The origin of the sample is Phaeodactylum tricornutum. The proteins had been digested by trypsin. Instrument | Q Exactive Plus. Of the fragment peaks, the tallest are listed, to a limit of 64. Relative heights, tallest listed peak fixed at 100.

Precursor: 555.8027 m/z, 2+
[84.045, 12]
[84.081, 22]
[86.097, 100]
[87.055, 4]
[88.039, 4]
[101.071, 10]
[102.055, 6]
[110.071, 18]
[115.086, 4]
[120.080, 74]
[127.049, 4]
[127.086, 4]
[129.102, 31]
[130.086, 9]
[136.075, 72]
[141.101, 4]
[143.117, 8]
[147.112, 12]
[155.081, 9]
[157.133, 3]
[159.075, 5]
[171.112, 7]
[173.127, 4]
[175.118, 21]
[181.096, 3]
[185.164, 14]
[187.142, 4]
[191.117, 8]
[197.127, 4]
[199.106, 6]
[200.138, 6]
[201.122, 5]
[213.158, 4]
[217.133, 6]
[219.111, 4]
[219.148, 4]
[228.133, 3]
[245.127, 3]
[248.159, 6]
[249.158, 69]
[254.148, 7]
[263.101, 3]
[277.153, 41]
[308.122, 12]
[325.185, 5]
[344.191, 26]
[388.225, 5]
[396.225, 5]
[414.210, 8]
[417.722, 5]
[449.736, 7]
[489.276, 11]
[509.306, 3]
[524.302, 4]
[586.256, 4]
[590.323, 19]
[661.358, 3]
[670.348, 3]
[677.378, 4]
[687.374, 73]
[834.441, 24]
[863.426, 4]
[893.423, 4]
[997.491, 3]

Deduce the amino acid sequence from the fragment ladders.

With a charge of 2+, the precursor at m/z 555.8027 amounts to 1109.591 Da as a neutral molecule.

The y ladder begins at 19.018 (water plus a proton) and is read from the C-terminus:
y1 175.118: +156.100 = R
y? 388.225: +213.107 = a gap consistent with G + R, or N + V
y? 489.276: +101.051 = T
y? 590.323: +101.047 = T
y? 687.374: +97.051 = P
y? 834.441: +147.067 = F
Difference between MH+ and the last y ion: 276.16 = a gap consistent with L/I + Y

These steps get as far as {276.16}FPTT{213.107}R, leaving the gaps open.

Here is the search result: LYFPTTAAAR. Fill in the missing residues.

The gap of 276.16 is LY, calculated 276.147.
The gap of 213.107 is AAA, calculated 213.111.
Calculated mass 1109.587 Da; observed 1109.591 Da.

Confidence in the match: 0.99
Annotation: 86.097 immonium L/I | 120.080 immonium F | 136.075 immonium Y | 171.112 int. PT-CO | 175.118 y1 | 181.096 int. PT-H2O | 199.106 int. PT | 217.133 int. FP-CO | 245.127 int. FP | 249.158 a2 | 277.153 b2 | 344.191 y7++ | 388.225 y4 | 396.225 a3 | 417.722 y8++ | 489.276 y5 | 590.323 y6 | 670.348 y7-NH3 | 687.374 y7 | 834.441 y8